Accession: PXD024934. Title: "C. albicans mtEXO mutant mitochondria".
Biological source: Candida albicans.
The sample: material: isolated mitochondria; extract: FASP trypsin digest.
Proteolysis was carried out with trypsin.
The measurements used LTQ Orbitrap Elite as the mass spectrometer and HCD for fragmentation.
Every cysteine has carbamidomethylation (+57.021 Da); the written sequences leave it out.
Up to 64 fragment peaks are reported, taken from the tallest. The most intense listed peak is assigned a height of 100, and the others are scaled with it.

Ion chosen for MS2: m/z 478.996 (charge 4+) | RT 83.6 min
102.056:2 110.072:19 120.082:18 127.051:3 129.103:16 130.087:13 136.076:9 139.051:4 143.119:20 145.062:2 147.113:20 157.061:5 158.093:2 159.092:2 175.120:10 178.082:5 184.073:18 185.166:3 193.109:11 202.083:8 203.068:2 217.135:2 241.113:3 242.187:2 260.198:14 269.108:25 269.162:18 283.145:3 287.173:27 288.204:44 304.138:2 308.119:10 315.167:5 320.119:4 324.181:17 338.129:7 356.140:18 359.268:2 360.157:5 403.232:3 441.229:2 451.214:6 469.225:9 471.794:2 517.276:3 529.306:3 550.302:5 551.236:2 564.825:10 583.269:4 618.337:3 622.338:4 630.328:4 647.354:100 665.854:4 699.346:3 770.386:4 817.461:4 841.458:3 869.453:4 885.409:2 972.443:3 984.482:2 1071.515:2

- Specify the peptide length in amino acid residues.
  Peptide length = 17 residues.

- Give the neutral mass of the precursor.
  1911.955 Da; that is (m/z − 1.00728) times 4.

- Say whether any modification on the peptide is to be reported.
  No.

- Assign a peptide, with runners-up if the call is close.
  HMSLNSDADRIENAVLK
ID confidence: high

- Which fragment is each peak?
  269.108,b(2)
147.113,y(1)
110.072,imm. H
356.140,b(3)
129.103,y(1)-H2O
260.198,y(2)
130.087,y(1)-NH3
564.825,y(10)^2
469.225,b(4)
338.129,b(3)-H2O
451.214,b(4)-H2O
315.167,internal-SLN
622.338,y(11)^2
583.269,b(5)
665.854,y(12)^2
241.113,a(2)
529.306,y(9)^2
102.056,imm. E
242.187,y(2)-H2O
471.794,y(8)^2
359.268,y(3)
441.229,a(4)

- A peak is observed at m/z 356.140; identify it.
  m/z 356.140 = b(3); the first 3 residues (HMS), charge 1+.

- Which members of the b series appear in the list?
  b2, b3, b4 and b5.

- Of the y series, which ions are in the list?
  y1, y2, y3, y8, y9, y10, y11 and y12.